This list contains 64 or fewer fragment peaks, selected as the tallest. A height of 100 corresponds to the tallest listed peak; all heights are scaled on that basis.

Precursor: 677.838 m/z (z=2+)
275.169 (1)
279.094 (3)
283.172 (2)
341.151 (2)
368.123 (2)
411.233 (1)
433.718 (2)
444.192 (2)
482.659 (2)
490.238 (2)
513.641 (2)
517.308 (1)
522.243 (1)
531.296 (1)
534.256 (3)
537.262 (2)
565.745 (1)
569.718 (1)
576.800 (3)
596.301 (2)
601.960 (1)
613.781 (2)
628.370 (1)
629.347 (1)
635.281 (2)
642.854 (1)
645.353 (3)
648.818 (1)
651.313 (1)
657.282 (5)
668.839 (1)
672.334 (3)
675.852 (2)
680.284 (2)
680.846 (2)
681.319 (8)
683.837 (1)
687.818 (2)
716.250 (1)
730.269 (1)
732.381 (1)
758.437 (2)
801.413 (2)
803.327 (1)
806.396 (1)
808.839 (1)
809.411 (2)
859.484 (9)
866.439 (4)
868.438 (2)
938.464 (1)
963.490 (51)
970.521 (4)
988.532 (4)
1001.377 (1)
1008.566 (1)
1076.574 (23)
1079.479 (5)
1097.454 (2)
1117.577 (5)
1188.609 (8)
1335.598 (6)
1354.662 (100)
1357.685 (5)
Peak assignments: {"534.256": "y4", "681.319": "y5", "809.411": "y6", "866.439": "y7", "433.718": "y7++", "963.490": "y8", "1076.574": "y9", "596.301": "y10++", "279.094": "b2", "668.839": "precursor-H2O++", "1354.662": "precursor"}
Peptide: YDIPGKFEETR
How sure: firm
Theoretical neutral mass: 1353.6565 Da | Bond coverage: 7 of 10 | Precursor neutral mass: 1353.661 Da | Residues whose order the peaks leave open: E8-R11

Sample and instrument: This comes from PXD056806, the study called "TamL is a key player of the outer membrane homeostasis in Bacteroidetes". The sample material stems from Flavobacterium johnsoniae. The sample: medium: CYE medium. Proteolysis: trypsin. Spectrometer: timsTOF Pro.